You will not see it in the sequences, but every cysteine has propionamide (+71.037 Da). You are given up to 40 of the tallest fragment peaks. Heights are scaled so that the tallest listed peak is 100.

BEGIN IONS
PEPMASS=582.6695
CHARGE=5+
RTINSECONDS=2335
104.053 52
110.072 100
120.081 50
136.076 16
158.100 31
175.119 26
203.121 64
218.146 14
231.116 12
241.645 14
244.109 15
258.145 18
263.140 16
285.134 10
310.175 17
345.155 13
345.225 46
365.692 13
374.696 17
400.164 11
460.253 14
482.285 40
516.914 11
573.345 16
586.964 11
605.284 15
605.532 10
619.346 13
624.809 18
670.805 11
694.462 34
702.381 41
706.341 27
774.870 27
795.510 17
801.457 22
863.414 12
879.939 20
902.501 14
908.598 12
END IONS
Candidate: MVDFHGWMM(+15.99)PLHYGSQIDEHHAVR
Certainty: 0.30
Other candidates: MVDFHGWM(+15.99)MPLHYGSQIDEHHAVR (confidence 0.30); MVDFHGWM(+15.99)MPLHYGSQLDEHHAVR (confidence 0.30)
Matched peaks (best match):
- y1, 175.119
- y3, 345.225
- y4, 482.285
- y4^2, 241.645
- y5, 619.346
- y5^2, 310.175
- y6^2, 374.696
- y7, 863.414
- y11^2, 624.809
- y12^2, 706.341
- y13^2, 774.870
- y13^3, 516.914
- y15^2, 879.939
- y15^3, 586.964
- b2, 231.116
- y6-H2O^2, 365.692
- a2, 203.121
- GW internal, 244.109
- FH internal, 285.134
- DFH internal, 400.164
- immonium M, 104.053
- immonium H, 110.072
- immonium F, 120.081
- immonium Y, 136.076

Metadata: Enzymatic digestion was performed using trypsin. Data were collected on Q Exactive.